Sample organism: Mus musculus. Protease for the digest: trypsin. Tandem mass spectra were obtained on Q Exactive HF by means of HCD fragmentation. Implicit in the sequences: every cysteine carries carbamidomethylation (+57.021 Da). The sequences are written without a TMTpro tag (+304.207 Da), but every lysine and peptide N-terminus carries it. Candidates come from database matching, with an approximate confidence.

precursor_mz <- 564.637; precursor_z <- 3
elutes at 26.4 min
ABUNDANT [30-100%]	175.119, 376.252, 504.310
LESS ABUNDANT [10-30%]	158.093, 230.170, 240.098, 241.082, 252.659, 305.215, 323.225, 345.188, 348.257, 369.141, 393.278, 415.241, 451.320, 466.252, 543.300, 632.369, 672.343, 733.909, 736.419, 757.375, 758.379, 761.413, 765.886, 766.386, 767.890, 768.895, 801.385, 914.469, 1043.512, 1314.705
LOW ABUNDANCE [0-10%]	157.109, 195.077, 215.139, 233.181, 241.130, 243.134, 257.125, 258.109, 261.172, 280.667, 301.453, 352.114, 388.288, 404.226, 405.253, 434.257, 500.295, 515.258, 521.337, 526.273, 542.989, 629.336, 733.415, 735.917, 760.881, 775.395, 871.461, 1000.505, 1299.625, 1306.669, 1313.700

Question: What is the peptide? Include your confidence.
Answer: AQQELEEQTRR (almost certain)

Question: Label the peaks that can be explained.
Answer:
y1: 175.119
y4²⁺: 280.667
y5²⁺: 345.188
y7²⁺: 466.252
b1: 376.252
b2: 504.310
b3: 632.369
b4: 761.413
y1-H2O: 157.109
y1-NH3: 158.093
y3-NH3: 415.241
y4-NH3: 543.300
y5-NH3: 672.343
y6-NH3: 801.385
y7-NH3: 914.469
y8-NH3: 1043.512
y10-NH3: 1299.625
a1: 348.257
a4: 733.415
internal EL-CO: 215.139
internal QE-H2O: 240.098
internal EL: 243.134
internal QQ: 257.125
internal QE: 258.109
internal EQTR: 515.258
intact tag: 305.215